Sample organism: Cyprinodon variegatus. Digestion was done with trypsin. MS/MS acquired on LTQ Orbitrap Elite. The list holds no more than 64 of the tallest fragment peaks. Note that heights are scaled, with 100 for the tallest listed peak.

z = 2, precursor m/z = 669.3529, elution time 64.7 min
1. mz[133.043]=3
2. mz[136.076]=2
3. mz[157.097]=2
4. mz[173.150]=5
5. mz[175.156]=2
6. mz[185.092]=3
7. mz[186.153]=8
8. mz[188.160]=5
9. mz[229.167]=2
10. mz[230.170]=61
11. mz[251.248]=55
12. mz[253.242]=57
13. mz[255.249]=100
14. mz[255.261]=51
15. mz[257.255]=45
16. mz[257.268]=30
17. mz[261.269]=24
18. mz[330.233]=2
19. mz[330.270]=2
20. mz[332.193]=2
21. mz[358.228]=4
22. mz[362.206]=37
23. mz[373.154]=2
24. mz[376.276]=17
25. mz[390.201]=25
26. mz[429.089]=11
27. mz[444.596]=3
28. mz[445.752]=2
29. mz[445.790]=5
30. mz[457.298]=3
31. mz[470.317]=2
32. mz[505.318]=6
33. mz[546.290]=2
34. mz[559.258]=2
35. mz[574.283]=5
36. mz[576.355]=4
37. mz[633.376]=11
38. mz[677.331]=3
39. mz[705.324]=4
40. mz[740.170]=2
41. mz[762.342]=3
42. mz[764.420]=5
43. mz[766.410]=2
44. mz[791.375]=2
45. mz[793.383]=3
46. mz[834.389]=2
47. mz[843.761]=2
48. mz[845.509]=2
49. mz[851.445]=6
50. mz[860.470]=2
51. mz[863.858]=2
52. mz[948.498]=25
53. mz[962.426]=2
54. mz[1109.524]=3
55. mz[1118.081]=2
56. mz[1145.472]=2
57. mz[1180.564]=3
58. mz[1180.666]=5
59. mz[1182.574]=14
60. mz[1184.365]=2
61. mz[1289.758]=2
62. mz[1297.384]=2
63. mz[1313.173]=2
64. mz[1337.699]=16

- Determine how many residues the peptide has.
  The peptide is 8 residues long.

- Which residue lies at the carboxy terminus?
  Lysine, written K.

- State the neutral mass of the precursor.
  1336.691 Da = 2 × (m/z − 1.00728).

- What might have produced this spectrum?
  (tmt)-C(cam)PSMGAEK(tmt)
Confidence in the match: 99%

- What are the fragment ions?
  133.043 imm C(cam)
230.170 tag ion
362.206 a1
373.154 internal-PSMG
376.276 y1
390.201 b1
505.318 y2
546.290 a3
574.283 b3
576.355 y3
633.376 y4
677.331 a4
705.324 b4
762.342 b5
764.420 y5
851.445 y6
948.498 y7
962.426 b7
1337.699 parent

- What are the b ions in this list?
  b1, b3, b4, b5 and b7.

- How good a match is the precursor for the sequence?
  We calculate m/z 669.3515, so the error is +2.1 ppm.

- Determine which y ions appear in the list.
  y1, y2, y3, y4, y5, y6 and y7.